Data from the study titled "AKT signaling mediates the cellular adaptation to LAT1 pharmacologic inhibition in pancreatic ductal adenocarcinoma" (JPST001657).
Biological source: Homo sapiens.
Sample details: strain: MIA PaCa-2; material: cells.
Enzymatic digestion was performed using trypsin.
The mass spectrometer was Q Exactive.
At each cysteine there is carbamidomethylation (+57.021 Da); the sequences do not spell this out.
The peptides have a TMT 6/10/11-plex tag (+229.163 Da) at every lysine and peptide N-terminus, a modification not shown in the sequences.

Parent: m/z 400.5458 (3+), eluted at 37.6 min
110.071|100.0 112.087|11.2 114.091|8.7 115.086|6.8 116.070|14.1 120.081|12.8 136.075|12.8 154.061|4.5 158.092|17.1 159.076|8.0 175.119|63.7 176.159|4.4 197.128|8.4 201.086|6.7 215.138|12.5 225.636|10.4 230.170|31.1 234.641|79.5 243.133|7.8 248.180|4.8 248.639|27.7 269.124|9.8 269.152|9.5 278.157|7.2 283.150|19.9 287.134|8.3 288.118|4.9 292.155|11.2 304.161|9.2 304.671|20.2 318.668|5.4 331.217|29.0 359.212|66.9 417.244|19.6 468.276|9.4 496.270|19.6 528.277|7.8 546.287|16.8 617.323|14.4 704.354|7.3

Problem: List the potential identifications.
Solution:
1. EHSAELER (99%)

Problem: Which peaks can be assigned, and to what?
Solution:
ion	m/z
imm. H	110.071
imm. R-NH3	112.087
y1-NH3	158.092
internal SA	159.076
y1	175.119
internal AE	201.086
internal EL-CO	215.138
intact tag	230.170
internal EL	243.133
b2^2	248.639
b3-H2O^2	283.150
y2-NH3	287.134
internal SAE	288.118
b3^2	292.155
y2	304.161
b4-H2O^2	318.668
a1	331.217
b1	359.212
y3	417.244
a2	468.276
b2	496.270
y4-H2O	528.277
y4	546.287
y5	617.323
y6	704.354

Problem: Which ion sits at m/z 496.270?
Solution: Peak m/z 496.270 -> b2: the first 2 residues (EH), charge 1+.

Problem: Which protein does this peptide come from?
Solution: Centrosomal protein of 164 kDa (CEP164, Q9UPV0), residues 769 to 776.

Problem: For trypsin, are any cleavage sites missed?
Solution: It has none.

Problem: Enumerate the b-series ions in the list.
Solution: b1, b2 and b3.